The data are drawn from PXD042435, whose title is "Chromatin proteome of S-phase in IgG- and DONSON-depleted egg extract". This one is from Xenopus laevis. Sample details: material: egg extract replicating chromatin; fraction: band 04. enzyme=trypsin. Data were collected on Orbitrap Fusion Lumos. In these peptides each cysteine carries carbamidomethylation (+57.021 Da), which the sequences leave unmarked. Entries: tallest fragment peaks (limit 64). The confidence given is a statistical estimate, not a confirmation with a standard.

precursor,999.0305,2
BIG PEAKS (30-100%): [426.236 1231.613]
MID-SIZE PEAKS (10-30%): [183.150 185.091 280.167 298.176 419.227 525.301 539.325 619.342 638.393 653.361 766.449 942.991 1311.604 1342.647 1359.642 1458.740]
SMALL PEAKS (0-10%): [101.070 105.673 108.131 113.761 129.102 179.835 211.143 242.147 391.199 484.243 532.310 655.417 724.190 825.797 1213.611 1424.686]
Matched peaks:
419.227: y4
532.310: y5 +L
619.342: y6 +S
1231.613: y12
1458.740: y14 +VQ
211.143: b2 +LP
298.176: b3 +S
539.325: b5 +LQ
638.393: b6 +V
766.449: b7 +Q
129.102: y1-H2O
1213.611: y12-H2O
1342.647: y13-NH3
280.167: b3-H2O
183.150: a2
185.091: int(PS)
426.236: int(PSLQ)
525.301: int(PSLQV)
653.361: int(PSLQVQ)
101.070: imm(Q)
Hits:
1. LPSLQVQPGEDTISLGSQK (probable)
PTMs: none; Molecular formula: C86H145N23O31; Calculated monoisotopic mass: 1996.0477 Da; Mass error: -0.6 ppm; Intensity explained: 77%; Bond coverage: 8 of 18; Order not fixed by the main ion series: L1-P2, L4-Q5, P8-I13, G16-K19